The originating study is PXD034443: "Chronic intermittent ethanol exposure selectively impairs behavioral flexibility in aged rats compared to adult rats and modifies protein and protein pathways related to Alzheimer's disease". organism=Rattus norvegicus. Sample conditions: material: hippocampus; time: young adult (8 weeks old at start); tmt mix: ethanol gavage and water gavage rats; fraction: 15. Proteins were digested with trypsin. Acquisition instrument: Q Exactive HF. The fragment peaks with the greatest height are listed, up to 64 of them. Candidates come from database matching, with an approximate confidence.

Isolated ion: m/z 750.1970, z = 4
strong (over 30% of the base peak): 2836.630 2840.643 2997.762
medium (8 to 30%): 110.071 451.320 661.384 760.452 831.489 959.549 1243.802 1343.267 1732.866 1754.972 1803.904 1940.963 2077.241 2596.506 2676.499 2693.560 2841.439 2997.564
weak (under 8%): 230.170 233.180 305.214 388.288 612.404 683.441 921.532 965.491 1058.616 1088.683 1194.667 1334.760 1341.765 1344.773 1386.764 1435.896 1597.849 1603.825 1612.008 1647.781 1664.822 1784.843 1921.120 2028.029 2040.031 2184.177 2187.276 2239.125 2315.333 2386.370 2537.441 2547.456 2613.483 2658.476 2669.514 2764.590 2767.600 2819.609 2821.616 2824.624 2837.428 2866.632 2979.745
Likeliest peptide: [TMTpro]-PPLAQK[TMTpro]PSIAPRPDNQLDK[TMTpro]
How sure: good
PTMs: a TMTpro tag on the N-terminus, a TMTpro tag on K6 and a TMTpro tag on K19
Formula: C116[13C]21H228N30[15N]6O37
Calculated monoisotopic mass: 2996.7593 Da
Error: -0.1 ppm
Matched intensity: 30%
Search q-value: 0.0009
Protein match: Huntingtin-interacting protein 1-related protein (Hip1r, Q99PW9)
Protein positions: 1049-1067
Order not fixed by the main ion series: P2-L3, P7-A10, P11-D14, N15-D18
Explained peaks: 2997.762 (p), 1754.972 (y13), 1243.802 (b6), 2077.241 (b14), 2596.506 (y18), 451.320 (y1), 2547.456 (b18), 305.214 (whole tag), 921.532 (y5), 2187.276 (y14), 612.404 (b3), 2386.370 (y16), 2315.333 (y15), 683.441 (b4), 1612.008 (b10), 1386.764 (y9)